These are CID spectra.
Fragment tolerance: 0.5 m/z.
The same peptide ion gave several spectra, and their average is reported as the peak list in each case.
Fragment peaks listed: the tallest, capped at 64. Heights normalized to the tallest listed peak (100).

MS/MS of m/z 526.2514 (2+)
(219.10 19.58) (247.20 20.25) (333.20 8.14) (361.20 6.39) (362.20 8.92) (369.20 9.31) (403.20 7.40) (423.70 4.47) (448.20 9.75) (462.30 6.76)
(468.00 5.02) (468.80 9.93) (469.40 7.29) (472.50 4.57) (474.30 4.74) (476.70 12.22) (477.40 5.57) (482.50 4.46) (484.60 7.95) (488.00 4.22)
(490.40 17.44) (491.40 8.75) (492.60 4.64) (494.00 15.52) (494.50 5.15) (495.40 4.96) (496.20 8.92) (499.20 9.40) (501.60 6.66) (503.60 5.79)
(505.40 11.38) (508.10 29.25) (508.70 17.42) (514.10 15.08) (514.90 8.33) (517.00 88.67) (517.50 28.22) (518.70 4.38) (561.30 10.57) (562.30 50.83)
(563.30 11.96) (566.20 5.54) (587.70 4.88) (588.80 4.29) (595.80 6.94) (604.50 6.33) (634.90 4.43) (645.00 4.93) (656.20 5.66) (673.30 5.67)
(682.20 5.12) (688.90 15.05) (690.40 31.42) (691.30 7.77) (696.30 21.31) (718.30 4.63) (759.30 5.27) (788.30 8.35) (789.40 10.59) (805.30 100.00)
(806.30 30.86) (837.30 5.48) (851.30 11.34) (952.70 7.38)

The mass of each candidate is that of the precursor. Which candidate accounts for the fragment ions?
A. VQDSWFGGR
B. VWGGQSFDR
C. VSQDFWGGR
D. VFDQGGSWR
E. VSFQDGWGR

D, sequence VFDQGGSWR. Matches among the b and y ions: 3 for A, 2 for B, 3 for C, 13 for D and 4 for E.

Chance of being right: 99%
Fragment matches:
361.20	y2+ +WR
448.20	y3+ +S
505.40	y4+ +G
562.30	y5+ +G
690.40	y6+ +Q
805.30	y7+ +D
403.20	y7++
476.70	y8++ +F
247.20	b2+ +VF
362.20	b3+ +D
490.40	b4+ +Q
604.50	b6+ +GG
788.30	y7-NH3+
219.10	a2+
462.30	a4+
517.00	precursor-H2O++
563.30	y5+ M+1
806.30	y7+ M+1